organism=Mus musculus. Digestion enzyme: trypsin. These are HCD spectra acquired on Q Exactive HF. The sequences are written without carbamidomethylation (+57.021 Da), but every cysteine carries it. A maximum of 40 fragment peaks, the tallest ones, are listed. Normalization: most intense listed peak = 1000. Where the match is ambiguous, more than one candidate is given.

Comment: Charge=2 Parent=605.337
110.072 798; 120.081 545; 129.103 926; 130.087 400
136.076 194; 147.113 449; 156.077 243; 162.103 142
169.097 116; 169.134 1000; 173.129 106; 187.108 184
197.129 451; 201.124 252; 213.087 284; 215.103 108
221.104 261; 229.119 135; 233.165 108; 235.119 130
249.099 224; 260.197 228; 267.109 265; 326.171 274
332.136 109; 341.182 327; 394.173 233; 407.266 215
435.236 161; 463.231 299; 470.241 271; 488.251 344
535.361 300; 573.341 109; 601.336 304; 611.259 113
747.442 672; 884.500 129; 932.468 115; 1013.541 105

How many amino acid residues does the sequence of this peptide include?
Number of residues: 10.

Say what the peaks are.
ion	m/z
a2	169.13
y1-18	129.10
immonium H	110.07
y6	747.44
immonium F	120.08
b2	197.13
y1	147.11
y1-17	130.09
int. PDKF	488.25
int. PDK	341.18
int. PDKFL	601.34
y4	535.36
b4	463.23
int. PD	213.09
b3	326.17
int. EH	267.11
int. VE-28	201.12
y2	260.20
int. EH-18	249.10
y3	407.27
a4	435.24
int. VE	229.12
int. HP	235.12
y7	884.50
b8-18	932.47
y8	1013.54

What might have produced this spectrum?
PVEHPDKFLK, probability 0.99

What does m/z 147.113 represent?
The ion observed at m/z 147.113 is y1. It represents the last residue (K), charge 1+.

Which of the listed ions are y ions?
y1, y2, y3, y4, y6, y7 and y8.

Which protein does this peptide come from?
Transitional endoplasmic reticulum ATPase (Vcp, Q01853), residues 496 to 505.